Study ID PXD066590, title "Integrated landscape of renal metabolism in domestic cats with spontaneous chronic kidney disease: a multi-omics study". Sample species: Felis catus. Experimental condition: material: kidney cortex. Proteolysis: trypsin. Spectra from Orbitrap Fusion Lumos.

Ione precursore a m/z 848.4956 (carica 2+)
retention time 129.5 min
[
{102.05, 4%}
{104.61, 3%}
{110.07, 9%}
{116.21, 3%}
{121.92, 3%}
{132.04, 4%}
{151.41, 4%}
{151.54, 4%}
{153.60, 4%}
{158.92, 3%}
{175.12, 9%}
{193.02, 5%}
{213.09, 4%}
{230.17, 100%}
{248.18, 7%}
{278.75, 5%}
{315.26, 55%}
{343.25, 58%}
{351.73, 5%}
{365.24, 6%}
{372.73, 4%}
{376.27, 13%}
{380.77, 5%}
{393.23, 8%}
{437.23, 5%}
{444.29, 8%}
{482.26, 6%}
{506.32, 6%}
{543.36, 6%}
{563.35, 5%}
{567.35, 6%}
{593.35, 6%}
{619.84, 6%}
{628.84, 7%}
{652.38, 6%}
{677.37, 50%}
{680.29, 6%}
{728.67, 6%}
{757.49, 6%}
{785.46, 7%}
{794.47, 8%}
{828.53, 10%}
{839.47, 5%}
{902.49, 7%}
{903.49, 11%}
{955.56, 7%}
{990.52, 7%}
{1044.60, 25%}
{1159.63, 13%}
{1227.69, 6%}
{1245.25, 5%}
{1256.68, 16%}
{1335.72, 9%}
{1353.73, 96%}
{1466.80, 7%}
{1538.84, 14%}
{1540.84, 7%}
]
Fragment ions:
175.12 y1 +R
444.29 y4 +LVG
543.36 y5 +V
757.49 y7 +TL
828.53 y8 +A
1044.60 y10 +SE
1159.63 y11 +D
1256.68 y12 +P
628.84 y12++
1353.73 y13 +P
677.37 y13++
343.25 b1 +[TMT6plex]-I
652.38 b4 +PPD
619.84 y12-H2O++
1335.72 y13-H2O
315.26 a1
213.09 int PD
102.05 imm E
230.17 cleaved tag
Candidates, best first:
  [TMT6plex]-IPPDSEATLVLVGR: 99%
Mods: a TMT 6/10/11-plex tag on the N-terminus
Formula: C73[13C]4H131N18[15N]O23
Precursor mass error: -0.2 ppm
Matched intensity: 67%
Backbone bonds with an ion: 9 of 13
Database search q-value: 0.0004
From protein: Anion exchange protein (SLC4A1, A0ABI7ZBZ1)
Residues: 257-270
Observed mass: 1694.977 Da